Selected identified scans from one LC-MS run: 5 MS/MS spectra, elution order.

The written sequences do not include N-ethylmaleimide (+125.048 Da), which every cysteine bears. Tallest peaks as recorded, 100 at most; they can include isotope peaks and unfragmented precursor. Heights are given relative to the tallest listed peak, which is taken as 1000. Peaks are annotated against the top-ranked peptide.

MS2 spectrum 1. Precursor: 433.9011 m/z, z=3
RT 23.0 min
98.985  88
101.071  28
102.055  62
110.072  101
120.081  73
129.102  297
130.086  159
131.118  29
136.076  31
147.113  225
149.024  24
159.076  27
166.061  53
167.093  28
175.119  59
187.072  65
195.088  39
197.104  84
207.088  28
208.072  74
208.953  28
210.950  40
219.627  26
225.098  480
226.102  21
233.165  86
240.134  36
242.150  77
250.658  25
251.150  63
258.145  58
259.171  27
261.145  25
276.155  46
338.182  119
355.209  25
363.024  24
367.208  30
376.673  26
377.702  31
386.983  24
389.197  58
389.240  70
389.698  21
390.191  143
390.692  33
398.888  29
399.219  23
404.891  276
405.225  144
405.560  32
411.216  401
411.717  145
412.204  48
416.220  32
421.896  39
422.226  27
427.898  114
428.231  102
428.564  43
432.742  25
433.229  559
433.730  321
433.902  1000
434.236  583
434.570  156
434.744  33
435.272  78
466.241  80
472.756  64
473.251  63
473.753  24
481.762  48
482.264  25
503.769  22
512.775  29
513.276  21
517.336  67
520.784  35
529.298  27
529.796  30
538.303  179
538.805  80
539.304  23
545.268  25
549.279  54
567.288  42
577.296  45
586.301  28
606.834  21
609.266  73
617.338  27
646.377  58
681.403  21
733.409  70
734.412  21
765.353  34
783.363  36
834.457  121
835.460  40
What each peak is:
147.113  y1
276.155  y2
389.240  y3
517.336  y4
259.171  y4++
646.377  y5
733.409  y6
367.208  y6++
834.457  y7
481.762  y8++
538.303  y9++
606.834  y10++
404.891  y10+++
225.098  b2
338.182  b3
466.241  b4
567.288  b5
783.363  b7
512.775  b9++
577.296  b10++
129.102  y1-H2O
130.086  y1-NH3
258.145  y2-H2O
250.658  y4-NH3++
472.756  y8-H2O++
473.251  y8-NH3++
529.298  y9-H2O++
207.088  b2-H2O
549.279  b5-H2O
765.353  b7-H2O
503.769  b9-H2O++
197.104  a2
427.898  prec-H2O+++
433.902  prec+++
242.150  internal IQ
251.150  internal HI
101.071  imm(Q)
102.055  imm(E)
110.072  imm(H)
226.102  b2 isotope
405.225  y10+++ isotope
405.560  y10+++ 2nd isotope
428.231  prec-H2O+++ isotope
428.564  prec-H2O+++ 2nd isotope
434.236  prec+++ isotope
434.570  prec+++ 2nd isotope
473.753  y8-NH3++ isotope
482.264  y8++ isotope
513.276  b9++ isotope
529.796  y9-H2O++ isotope
538.805  y9++ isotope
539.304  y9++ 2nd isotope
734.412  y6 isotope
835.460  y7 isotope
Proposed sequence: SHIQTSEKIEK
How sure: high
Close rivals: nothing close
Theoretical neutral mass: 1298.6830 Da

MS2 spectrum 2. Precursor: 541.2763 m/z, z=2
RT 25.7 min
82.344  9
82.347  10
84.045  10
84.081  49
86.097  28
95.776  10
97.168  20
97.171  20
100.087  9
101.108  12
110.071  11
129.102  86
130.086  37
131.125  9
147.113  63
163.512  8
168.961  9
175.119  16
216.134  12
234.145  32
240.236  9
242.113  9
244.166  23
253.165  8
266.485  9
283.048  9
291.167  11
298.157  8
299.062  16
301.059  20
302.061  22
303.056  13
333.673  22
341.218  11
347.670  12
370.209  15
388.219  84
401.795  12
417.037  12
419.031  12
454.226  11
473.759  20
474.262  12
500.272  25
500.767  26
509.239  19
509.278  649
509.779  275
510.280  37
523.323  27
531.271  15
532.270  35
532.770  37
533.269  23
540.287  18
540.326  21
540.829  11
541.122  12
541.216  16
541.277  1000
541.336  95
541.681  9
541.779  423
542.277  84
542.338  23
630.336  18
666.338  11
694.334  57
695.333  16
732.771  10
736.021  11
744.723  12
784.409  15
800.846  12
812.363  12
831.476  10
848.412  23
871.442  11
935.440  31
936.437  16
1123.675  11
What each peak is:
147.113  y1
234.145  y2
291.167  y3
388.219  y4
812.363  y7
531.271  b4
694.334  b5
347.670  b5++
848.412  b7
935.440  b8
129.102  y1-H2O
130.086  y1-NH3
216.134  y2-H2O
370.209  y4-H2O
253.165  b2-NH3
630.336  b5-CH4SO
784.409  b7-CH4SO
871.442  b8-CH4SO
666.338  a5
509.278  prec-CH4SO++
532.270  prec-H2O++
541.277  prec++
242.113  internal PGS
84.081  imm(K-NH3)
86.097  imm(L/I)
101.108  imm(K)
509.779  prec-CH4SO++ isotope
510.280  prec-CH4SO++ 2nd isotope
532.770  prec-H2O++ isotope
533.269  prec-H2O++ 2nd isotope
541.779  prec++ isotope
542.277  prec++ 2nd isotope
695.333  b5 isotope
936.437  b8 isotope
Proposed sequence: IRM(ox)NYPGSK
How sure: high
Close rivals: nothing close
Theoretical neutral mass: 1080.5386 Da

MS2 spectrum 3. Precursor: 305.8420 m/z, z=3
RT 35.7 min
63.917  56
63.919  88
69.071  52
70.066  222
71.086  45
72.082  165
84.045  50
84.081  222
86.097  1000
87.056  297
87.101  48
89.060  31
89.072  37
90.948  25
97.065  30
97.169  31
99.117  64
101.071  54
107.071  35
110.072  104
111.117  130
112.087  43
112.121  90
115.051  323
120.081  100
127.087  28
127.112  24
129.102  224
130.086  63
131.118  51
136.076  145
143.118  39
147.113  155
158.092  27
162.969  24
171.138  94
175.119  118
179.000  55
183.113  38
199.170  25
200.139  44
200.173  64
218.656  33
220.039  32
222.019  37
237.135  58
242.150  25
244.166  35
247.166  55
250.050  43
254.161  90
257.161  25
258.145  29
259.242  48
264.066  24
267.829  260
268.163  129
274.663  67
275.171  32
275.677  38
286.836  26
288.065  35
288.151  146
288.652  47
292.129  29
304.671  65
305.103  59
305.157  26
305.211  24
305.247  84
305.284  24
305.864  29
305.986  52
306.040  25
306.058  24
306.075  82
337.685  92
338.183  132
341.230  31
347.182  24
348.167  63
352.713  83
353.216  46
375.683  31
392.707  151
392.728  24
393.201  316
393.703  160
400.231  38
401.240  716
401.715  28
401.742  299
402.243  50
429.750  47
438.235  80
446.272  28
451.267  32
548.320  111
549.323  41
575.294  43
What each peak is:
175.119  y1
338.183  y2
451.267  y3
548.320  y4
274.663  y4++
352.713  y5++
401.240  y6++
267.829  y6+++
429.750  y7++
286.836  y7+++
115.051  b2
158.092  y1-NH3
392.728  y6-NH3++
87.056  a2
254.161  internal PR
70.066  imm(P)
86.097  imm(L/I)
112.087  imm(R-NH3)
136.076  imm(Y)
87.101  imm(L/I) isotope
268.163  y6+++ isotope
353.216  y5++ isotope
401.742  y6++ isotope
402.243  y6++ 2nd isotope
549.323  y4 isotope
Proposed sequence: GGPRPLYR
How sure: high
Close rivals: nothing close
Theoretical neutral mass: 914.5086 Da

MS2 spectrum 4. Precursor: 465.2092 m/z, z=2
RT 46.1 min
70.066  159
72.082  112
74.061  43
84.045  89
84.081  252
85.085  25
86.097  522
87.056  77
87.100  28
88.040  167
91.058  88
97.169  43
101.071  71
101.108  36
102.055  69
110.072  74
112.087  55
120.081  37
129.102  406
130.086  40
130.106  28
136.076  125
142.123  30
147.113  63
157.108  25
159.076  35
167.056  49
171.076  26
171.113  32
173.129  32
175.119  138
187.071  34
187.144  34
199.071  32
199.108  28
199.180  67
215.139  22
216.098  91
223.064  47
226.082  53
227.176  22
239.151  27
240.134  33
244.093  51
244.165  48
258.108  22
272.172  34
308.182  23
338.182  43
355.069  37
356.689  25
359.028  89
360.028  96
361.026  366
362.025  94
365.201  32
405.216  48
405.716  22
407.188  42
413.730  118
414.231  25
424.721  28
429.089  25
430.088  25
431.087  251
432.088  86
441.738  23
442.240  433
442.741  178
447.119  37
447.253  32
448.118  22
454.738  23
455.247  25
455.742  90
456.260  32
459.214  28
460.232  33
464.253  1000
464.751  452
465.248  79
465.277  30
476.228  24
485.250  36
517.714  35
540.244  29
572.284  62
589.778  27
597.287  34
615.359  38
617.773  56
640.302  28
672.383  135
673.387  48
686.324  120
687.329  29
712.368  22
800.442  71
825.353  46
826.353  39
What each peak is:
175.119  y1
338.182  y2
485.250  y3
572.284  y4
686.324  y5
244.093  b2
157.108  y1-H2O
226.082  b2-H2O
87.056  a1
216.098  a2
84.045  imm(E-H2O)
102.055  imm(E)
112.087  imm(R-NH3)
120.081  imm(F)
136.076  imm(Y)
687.329  y5 isotope
Proposed sequence: NENSFYR
How sure: fairly high
Close rivals: nothing close
Theoretical neutral mass: 928.4039 Da

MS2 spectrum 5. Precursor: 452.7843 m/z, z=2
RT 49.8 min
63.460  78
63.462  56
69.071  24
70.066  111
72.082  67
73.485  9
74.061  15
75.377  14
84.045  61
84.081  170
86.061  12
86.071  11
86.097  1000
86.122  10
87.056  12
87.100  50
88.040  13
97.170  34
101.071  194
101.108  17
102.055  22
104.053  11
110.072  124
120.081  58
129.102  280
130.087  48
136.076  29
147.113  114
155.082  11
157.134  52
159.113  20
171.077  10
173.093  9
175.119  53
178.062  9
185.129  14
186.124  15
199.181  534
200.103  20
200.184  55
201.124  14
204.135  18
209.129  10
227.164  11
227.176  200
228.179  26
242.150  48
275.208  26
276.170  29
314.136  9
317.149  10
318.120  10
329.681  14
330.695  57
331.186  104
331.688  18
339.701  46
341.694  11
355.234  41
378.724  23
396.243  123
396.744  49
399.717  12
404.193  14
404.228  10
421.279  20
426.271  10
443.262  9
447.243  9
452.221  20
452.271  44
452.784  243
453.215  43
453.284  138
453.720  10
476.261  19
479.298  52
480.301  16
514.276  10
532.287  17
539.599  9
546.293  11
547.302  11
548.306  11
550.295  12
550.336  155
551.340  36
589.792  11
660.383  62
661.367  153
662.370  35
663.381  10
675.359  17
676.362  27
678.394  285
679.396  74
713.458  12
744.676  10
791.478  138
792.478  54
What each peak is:
147.113  y1
275.208  y2
479.298  y4
550.336  y5
678.394  y6
339.701  y6++
791.478  y7
396.243  y7++
227.176  b2
355.234  b3
426.271  b4
129.102  y1-H2O
130.087  y1-NH3
661.367  y6-NH3
331.186  y6-NH3++
199.181  a2
452.784  prec++
200.103  internal QA
242.150  internal LQ
276.170  internal FK
404.193  internal QAGF
404.228  internal AGFK
84.045  imm(Q-NH3)
84.081  imm(K-NH3)
86.097  imm(L/I)
101.071  imm(Q)
101.108  imm(K)
120.081  imm(F)
87.100  imm(L/I) isotope
200.184  a2 isotope
228.179  b2 isotope
331.688  y6-NH3++ isotope
396.744  y7++ isotope
453.284  prec++ isotope
480.301  y4 isotope
551.340  y5 isotope
662.370  y6-NH3 isotope
679.396  y6 isotope
792.478  y7 isotope
Proposed sequence: ILQAGFKK
How sure: high
Close rivals: nothing close
Theoretical neutral mass: 903.5542 Da

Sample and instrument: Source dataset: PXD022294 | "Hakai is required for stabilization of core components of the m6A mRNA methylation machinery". Sample source (organism): Drosophila melanogaster. The sample: strain: S2R+; material: cells; genotype: control knockdown (lacZ dsRNA). Protease for the digest: trypsin. Note that the data were acquired on Q Exactive Plus with HCD fragmentation.